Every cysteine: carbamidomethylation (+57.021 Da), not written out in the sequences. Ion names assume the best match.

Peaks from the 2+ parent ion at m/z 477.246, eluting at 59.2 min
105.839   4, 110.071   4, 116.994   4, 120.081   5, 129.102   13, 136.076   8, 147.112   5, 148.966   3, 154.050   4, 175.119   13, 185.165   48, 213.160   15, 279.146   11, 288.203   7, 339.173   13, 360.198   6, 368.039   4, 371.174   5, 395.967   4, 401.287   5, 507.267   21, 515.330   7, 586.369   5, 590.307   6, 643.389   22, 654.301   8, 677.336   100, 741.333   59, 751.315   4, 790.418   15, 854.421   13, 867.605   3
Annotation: 175.119 y1 +R, 360.198 y3 +NA, 507.267 y4 +F, 654.301 y5 +M(+15.99), 741.333 y6 +S, 371.174 y6^2, 854.421 y7 +L, 213.160 b2 +VL, 590.307 y5-CH4SO, 677.336 y6-CH4SO, 339.173 y6-CH4SO^2, 790.418 y7-CH4SO, 185.165 a2, 120.081 immonium F
Possible sequences:
  VLSM(+15.99)FNAR (prob. 99%)
PTMs: oxidation on M4
Formula: C41H68N12O12S
Share of listed intensity explained: 74%
Bond coverage: 6 of 7
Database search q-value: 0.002
Peptide ends: one end was not made by the enzyme

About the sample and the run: Taxonomy: Saccharomyces cerevisiae. The study asks how assembly of respiratory complex IV and ATP synthase (complex V) is coordinated in yeast mitochondria, identifying the protein Mra1 as a brake on complex IV assembly. Mitochondria from wild-type and knockout yeast were analysed by complexome profiling (blue-native gel slices) and by differential label-free proteomics of triplicate mitochondrial preparations. The sample: material: mitochondria. Proteolysis was carried out with trypsin. Measurements were performed with Orbitrap Exploris 480 as the instrument.